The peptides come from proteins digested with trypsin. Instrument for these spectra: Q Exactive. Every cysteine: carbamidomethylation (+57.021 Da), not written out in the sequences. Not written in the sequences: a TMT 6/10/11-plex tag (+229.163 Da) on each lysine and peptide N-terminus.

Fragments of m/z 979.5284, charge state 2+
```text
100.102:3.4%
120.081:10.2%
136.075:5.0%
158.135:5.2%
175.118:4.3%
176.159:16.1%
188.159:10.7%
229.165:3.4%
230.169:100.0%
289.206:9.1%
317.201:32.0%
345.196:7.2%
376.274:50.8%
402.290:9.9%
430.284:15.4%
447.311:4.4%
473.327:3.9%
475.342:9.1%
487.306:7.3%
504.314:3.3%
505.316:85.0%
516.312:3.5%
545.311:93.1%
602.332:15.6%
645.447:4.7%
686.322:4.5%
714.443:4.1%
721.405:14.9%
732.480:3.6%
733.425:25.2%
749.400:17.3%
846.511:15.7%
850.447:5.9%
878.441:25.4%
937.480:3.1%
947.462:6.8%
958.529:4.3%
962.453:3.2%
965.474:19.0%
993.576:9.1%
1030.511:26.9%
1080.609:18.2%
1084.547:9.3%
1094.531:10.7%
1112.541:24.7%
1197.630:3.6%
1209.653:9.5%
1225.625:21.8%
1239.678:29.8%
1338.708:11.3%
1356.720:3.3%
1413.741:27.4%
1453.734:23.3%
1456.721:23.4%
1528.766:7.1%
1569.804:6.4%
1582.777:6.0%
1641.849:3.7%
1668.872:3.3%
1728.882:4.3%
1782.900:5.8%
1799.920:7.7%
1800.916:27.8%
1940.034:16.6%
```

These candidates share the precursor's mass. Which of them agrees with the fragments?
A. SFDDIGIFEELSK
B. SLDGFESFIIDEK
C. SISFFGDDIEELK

The answer is B, SLDGFESFIIDEK. Matching the b and y ions to the spectrum gives 4 for A, 23 for B and 6 for C.

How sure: very strong, 99%
Assignments: F immonium = 120.08 | whole tag = 230.17 | a1 = 289.21 | b1 = 317.20 | y1 = 376.27 | a2 = 402.29 | b2 = 430.28 | y2-H2O = 487.31 | y2 = 505.32 | b3 = 545.31 | b4 = 602.33 | a5 = 721.41 | y4 = 733.43 | b5 = 749.40 | y5 = 846.51 | a6 = 850.45 | b6 = 878.44 | a7 = 937.48 | b7-H2O = 947.46 | b7 = 965.47 | y6 = 993.58 | y7 = 1080.61 | a8 = 1084.55 | b8-H2O = 1094.53 | b8 = 1112.54 | a9 = 1197.63 | y8 = 1209.65 | b9 = 1225.63 | b10 = 1338.71 | y9 = 1356.72 | y10 = 1413.74 | b11 = 1453.73 | y11 = 1528.77 | b12 = 1582.78 | y12 = 1641.85